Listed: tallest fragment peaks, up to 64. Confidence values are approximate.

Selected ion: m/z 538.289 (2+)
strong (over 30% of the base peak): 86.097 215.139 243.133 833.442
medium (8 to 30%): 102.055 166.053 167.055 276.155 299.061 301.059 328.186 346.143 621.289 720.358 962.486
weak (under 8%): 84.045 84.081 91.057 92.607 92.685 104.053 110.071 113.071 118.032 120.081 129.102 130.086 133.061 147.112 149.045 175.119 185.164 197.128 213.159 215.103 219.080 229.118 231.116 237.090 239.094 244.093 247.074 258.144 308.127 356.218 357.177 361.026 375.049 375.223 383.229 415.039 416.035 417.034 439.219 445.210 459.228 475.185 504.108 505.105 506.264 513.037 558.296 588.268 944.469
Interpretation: LELVDMVEK [99%]
PTMs: none | Elemental formula: C47H82N10O16S | Theoretical neutral mass: 1074.5631 Da | Matched intensity: 77% | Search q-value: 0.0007 | Neutral mass: 1074.563 Da | Peptide ends: one end was not made by the enzyme | Residues the ladder does not order: none
Fragment matches: {"147.112": "y1", "276.155": "y2", "375.223": "y3", "506.264": "y4", "621.289": "y5", "720.358": "y6", "833.442": "y7", "962.486": "y8", "243.133": "b2", "356.218": "b3", "129.102": "y1-H2O", "130.086": "y1-NH3", "258.144": "y2-H2O", "944.469": "y8-H2O", "215.139": "a2", "185.164": "LV-CO internal", "213.159": "LV internal", "215.103": "VD internal", "219.080": "DM-CO internal", "229.118": "VE internal", "231.116": "MV internal", "247.074": "DM internal", "328.186": "LVD internal", "346.143": "VDM internal", "445.210": "VDMV internal", "459.228": "LVDM internal", "475.185": "DMVE internal", "84.045": "imm E-H2O", "84.081": "imm K-NH3", "86.097": "imm L/I", "102.055": "imm E", "104.053": "imm M"}

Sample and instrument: Experimental condition: method: data-dependent acquisition. The peptides result from digestion with trypsin. The technique used to fragment the peptides was HCD.